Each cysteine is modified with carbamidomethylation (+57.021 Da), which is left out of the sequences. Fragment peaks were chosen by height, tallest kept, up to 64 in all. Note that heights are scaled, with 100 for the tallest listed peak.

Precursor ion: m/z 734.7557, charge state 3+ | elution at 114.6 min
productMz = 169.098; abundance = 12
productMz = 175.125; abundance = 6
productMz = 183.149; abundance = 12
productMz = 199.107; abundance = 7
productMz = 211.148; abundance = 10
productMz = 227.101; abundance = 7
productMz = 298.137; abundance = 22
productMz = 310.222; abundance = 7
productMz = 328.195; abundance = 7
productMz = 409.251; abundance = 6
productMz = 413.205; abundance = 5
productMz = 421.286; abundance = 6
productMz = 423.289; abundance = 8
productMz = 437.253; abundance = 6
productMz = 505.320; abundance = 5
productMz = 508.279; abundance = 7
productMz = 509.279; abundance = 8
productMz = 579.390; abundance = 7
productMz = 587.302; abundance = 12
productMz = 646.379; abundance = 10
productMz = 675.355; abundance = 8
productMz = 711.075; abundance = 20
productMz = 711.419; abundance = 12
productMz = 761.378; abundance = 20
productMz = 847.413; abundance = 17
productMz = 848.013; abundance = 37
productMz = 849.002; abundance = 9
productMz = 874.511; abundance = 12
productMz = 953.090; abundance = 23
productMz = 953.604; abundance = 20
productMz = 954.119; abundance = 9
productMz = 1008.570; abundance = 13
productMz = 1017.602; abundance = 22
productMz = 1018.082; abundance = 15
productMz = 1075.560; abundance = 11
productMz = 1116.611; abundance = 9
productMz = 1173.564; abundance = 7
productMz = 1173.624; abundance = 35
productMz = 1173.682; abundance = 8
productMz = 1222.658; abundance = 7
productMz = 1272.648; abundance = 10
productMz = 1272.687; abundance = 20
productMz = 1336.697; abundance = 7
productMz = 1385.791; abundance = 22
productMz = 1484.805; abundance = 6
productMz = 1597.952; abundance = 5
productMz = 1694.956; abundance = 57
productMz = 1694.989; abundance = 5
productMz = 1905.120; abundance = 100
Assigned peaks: b2 = 169.10 | b3 = 298.14 | internal PIPI = 421.29 | b5 = 508.28 | internal PIVLVG = 579.39 | y19 3+ = 711.08 | y6 = 761.38 | y15 2+ = 848.01 | y18-H2O 2+ = 1008.57 | y18 2+ = 1017.60 | y9 = 1116.61 | y10 = 1173.62 | y11 = 1272.69 | y12 = 1385.79 | y14 = 1597.95 | y15 = 1694.99 | y17 = 1905.12
Match: APEPIPIVLVGNKIDLTQER
Conf.: fairly confident
Chemical formula: C99H168N26O30; Monoisotopic mass: 2201.2420 Da; Share of listed intensity explained: 50%; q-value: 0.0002; Species: Fasciola hepatica; Observed mass: 2201.245 Da; Residues whose order the peaks leave open: P4-I5, I7-V8, N12-I14, D15-R20

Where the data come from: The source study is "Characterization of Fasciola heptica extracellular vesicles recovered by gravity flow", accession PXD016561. In terms of species, the sample is from Fasciola hepatica. Recorded for this sample: material: extracellular vesicles from excretory-secretory products; time: adult stage, 5 h culture; extract: gravity flow dialysis isolation. Enzyme: trypsin.